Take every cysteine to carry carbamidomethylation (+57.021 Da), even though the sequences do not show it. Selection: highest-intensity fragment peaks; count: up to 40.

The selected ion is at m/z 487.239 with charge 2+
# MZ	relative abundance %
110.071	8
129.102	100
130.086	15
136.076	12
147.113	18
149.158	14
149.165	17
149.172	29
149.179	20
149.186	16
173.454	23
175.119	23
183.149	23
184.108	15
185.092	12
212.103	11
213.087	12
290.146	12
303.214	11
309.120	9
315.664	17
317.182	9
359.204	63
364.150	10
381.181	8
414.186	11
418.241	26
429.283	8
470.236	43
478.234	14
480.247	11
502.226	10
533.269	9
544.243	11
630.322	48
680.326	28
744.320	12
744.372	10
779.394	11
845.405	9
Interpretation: QTNPDDRK - 99%
Monoisotopic mass: 972.4625 Da
Explained intensity: 39%
Cleavages seen: 6 of 7
Peptide ends: one end was not made by the enzyme
Peaks accounted for: y1 at 147.113, y2 at 303.214, y3 at 418.241, y4 at 533.269, y5 at 630.322, y5 2+ at 315.664, y7 at 845.405, b7 2+ at 414.186, y1-H2O at 129.102, y1-NH3 at 130.086, b2-H2O at 212.103, b2-NH3 at 213.087, precursor-H2O 2+ at 478.234

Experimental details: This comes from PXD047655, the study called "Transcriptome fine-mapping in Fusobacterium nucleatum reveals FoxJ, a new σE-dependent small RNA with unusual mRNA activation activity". The sample originates from Fusobacterium nucleatum subsp. nucleatum ATCC 23726. Conditions of this sample: strain: ATCC 23726; material: cells; genome: NZ_CP028109.1. Proteolysis was carried out with trypsin. Precursors were fragmented using HCD; instrument: Orbitrap Fusion.